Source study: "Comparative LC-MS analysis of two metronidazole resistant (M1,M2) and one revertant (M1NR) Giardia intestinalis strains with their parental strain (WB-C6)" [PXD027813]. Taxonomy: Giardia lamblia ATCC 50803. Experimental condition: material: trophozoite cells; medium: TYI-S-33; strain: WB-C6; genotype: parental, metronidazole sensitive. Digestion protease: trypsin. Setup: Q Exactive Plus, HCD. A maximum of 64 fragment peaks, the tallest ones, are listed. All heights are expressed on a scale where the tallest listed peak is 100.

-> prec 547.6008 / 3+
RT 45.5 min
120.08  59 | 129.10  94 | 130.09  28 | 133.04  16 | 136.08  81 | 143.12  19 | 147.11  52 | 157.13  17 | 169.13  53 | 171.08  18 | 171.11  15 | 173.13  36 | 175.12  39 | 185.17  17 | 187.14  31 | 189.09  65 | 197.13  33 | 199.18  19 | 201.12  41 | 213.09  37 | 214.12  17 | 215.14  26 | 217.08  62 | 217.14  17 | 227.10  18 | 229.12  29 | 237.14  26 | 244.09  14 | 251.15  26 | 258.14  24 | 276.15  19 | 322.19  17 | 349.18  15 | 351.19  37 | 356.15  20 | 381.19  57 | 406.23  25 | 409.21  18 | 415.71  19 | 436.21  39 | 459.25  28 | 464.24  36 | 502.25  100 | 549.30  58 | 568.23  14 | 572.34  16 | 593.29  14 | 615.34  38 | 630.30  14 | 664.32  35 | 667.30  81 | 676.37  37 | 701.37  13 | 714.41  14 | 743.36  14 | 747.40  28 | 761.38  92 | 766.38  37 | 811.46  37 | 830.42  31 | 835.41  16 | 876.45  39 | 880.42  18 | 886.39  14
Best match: VHDSLDVNPDLSSSR
Posterior probability: 0.99
Molecular formula: C67H109N21O27
Theoretical neutral mass: 1639.7802 Da
Bonds covered: 9 of 14
Protein: 5'-3' exoribonuclease 2 (GL50803_00113365, A0A644F697)
Neutral mass: 1639.781 Da
Order not shown by the fragments: V1-H2, D3-D6
Fragment ions: y1 at 175.12; b2 at 237.14; y3 at 349.18; y7^2+ at 381.19; y4 at 436.21; y5 at 549.30; y11-NH3^2+ at 593.29; y6 at 664.32; b6 at 667.30; y7-H2O at 743.36; y7 at 761.38; b7 at 766.38; b8 at 880.42
Apparently also in the isolation window: LHAHLEEPVLPEEK, charge 3, m/z 547.63; its peaks: y1 at 147.11; b2 at 251.15; y2 at 276.15; b3 at 322.19; b4 at 459.25; y4 at 502.25; b5 at 572.34; y5 at 615.34; b6 at 701.37; y7 at 811.46; b7 at 830.42